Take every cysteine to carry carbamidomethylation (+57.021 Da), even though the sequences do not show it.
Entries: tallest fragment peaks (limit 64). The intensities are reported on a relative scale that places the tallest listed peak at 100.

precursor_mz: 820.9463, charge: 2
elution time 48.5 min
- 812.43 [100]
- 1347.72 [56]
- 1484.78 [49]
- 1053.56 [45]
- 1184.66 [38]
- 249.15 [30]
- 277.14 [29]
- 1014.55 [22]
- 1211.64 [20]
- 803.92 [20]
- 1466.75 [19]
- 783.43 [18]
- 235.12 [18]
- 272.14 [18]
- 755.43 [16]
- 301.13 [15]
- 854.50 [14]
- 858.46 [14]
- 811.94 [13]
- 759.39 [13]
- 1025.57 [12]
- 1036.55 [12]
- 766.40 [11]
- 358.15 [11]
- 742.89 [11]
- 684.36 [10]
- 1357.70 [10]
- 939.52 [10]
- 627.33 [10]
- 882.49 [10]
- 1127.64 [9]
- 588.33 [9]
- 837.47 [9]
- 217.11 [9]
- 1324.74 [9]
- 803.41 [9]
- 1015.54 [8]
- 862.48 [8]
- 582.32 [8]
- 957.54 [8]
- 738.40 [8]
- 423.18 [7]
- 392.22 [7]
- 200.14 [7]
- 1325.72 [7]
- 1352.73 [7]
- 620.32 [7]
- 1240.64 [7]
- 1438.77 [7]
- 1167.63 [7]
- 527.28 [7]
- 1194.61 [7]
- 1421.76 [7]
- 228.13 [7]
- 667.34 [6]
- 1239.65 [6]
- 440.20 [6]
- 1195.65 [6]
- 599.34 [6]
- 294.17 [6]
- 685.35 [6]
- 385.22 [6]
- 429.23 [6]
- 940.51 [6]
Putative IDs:
  RHYGLGVVGNWLNR: 0.99
PTMs: none; Formula: C74H113N25O18; Error: +5.2 ppm; Explained intensity: 78%; Cleavages seen: 13 of 13; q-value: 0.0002; Source protein: Inactive rhomboid protein 2 (RHBDF2, Q6PJF5); Taxon: Homo sapiens; Observed mass: 1639.878 Da
Fragment matches: y(4) = 588.33; y(6) = 759.39; y(7) = 858.46; y(8) = 957.54; y(9) = 1014.55; y(10) = 1127.64; y(11) = 1184.66; y(12) = 1347.72; y(13) = 1484.78; y(13)²⁺ = 742.89; b(2) = 294.17; b(6) = 684.36; b(7) = 783.43; b(7)²⁺ = 392.22; b(8) = 882.49; b(9) = 939.52; b(10) = 1053.56; b(10)²⁺ = 527.28; b(11) = 1239.65; b(11)²⁺ = 620.32; b(12) = 1352.73; b(13) = 1466.75; y(2)-NH3 = 272.14; y(3)-NH3 = 385.22; y(5)-NH3 = 685.35; y(8)-NH3 = 940.51; y(11)-NH3 = 1167.63; b(2)-NH3 = 277.14; b(3)-NH3 = 440.20; b(6)-NH3 = 667.34; b(7)-NH3 = 766.40; a(3) = 429.23; a(7) = 755.43; a(8) = 854.50; a(10) = 1025.57; a(11) = 1211.64; a(12) = 1324.74; a(13) = 1438.77; parent-H2O²⁺ = 811.94; parent-NH3²⁺ = 812.43; int LN-CO = 200.14; int LN = 228.13; int HY = 301.13; int HYG = 358.15

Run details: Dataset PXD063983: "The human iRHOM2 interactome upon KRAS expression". Sample species: Homo sapiens. Digestion of the proteins employed trypsin. The mass spectrometer used was Q Exactive, with HCD as the fragmentation method.